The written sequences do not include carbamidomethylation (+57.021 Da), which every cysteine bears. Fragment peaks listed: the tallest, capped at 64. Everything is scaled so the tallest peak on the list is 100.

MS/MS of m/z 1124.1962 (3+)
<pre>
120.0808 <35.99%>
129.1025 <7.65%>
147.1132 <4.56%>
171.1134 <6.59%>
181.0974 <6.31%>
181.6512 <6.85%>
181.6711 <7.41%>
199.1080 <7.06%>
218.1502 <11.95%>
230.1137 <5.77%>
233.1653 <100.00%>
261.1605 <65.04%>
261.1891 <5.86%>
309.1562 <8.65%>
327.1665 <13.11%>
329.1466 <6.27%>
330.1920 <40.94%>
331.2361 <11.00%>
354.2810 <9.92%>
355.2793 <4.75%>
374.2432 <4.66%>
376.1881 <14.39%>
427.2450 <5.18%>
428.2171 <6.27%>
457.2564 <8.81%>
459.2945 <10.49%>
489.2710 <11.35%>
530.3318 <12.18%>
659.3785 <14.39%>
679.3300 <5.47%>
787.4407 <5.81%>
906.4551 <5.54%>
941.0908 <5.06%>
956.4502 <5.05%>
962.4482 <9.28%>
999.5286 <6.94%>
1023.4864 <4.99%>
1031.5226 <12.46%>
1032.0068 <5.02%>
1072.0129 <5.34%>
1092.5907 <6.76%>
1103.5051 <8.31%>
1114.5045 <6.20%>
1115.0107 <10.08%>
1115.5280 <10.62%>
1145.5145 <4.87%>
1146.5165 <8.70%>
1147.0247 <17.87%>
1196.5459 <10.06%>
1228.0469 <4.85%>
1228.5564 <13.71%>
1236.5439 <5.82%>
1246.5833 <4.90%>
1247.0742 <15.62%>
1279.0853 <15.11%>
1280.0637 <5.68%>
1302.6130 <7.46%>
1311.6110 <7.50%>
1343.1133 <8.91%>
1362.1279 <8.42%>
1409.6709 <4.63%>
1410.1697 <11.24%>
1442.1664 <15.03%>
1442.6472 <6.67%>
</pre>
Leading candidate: LFLDPTQTYSCAYFERDDM(+15.99)TLQEAQIAK
P(correct): 90%
Elemental formula: C148H224N36O50S2; Calculated monoisotopic mass: 3369.5533 Da; Residues the ladder does not order: L1-F2, P5-T8, S10-L21
Identified fragments: 147.1132 -> y1, 218.1502 -> y2, 331.2361 -> y3, 459.2945 -> y4, 530.3318 -> y5, 659.3785 -> y6, 330.1920 -> y6 2+, 787.4407 -> y7, 1146.5165 -> y19 2+, 1228.0469 -> y20 2+, 261.1605 -> b2, 374.2432 -> b3, 489.2710 -> b4, 129.1025 -> y1-H2O, 1246.5833 -> y11-NH3, 233.1653 -> a2, 171.1134 -> int. PT-CO, 181.0974 -> int. PT-H2O, 199.1080 -> int. PT, 230.1137 -> int. TQ, 309.1562 -> int. PTQ-H2O, 327.1665 -> int. PTQ, 329.1466 -> int. QEA, 376.1881 -> int. FLD, 428.2171 -> int. PTQT, 120.0808 -> imm F, 1147.0247 -> y19 2+ isotope, 1228.5564 -> y20 2+ isotope

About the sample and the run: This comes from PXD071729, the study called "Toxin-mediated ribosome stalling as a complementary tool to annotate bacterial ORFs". Sample source (organism): Mycobacterium tuberculosis H37Rv. The protein sample was treated with trypsin for digestion. Instrument: Orbitrap Eclipse.